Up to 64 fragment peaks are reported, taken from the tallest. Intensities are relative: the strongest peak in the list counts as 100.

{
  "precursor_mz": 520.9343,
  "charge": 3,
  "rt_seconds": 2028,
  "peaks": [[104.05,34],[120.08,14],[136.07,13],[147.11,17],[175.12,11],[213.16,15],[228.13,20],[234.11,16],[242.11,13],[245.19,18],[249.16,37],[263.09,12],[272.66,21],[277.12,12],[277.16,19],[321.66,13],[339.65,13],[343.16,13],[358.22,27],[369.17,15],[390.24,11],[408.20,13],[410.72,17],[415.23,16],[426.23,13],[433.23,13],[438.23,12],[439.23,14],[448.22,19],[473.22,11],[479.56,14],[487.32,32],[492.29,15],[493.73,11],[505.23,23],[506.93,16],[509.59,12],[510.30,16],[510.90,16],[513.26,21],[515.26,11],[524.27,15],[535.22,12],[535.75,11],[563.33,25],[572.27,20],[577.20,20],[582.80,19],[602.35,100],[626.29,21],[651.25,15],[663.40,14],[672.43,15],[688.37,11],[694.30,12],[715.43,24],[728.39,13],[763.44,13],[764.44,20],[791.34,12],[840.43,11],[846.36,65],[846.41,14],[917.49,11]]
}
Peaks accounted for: y1 +K (147.11) | y4 +LNL (487.32) | y5 +D (602.35) | y6 +I (715.43) | y6(2+) (358.22) | y8 +SD (917.49) | b4 (426.23) | b5 +S (513.26) | b8 +MSD (846.36) | y13-H2O(2+) (728.39) | b6-H2O (626.29) | p-NH3(3+) (515.26) | DLN internal (343.16) | M immonium (104.05)
Peptide call: SPQISMSDIDLNLK, probability 0.99
Modifications: none | Elemental formula: C66H113N17O24S | Monoisotopic mass: 1559.7865 Da | Precursor mass error: -3.5 ppm | Explained intensity: 34% | Organism: Homo sapiens

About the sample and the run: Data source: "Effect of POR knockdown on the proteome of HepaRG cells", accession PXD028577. Organism: Homo sapiens. Experimental condition: strain: HepaRG; material: differentiated HepaRG cells. The proteins were cleaved with trypsin. Analysis was carried out on 6550 iFunnel Q-TOF LC/MS.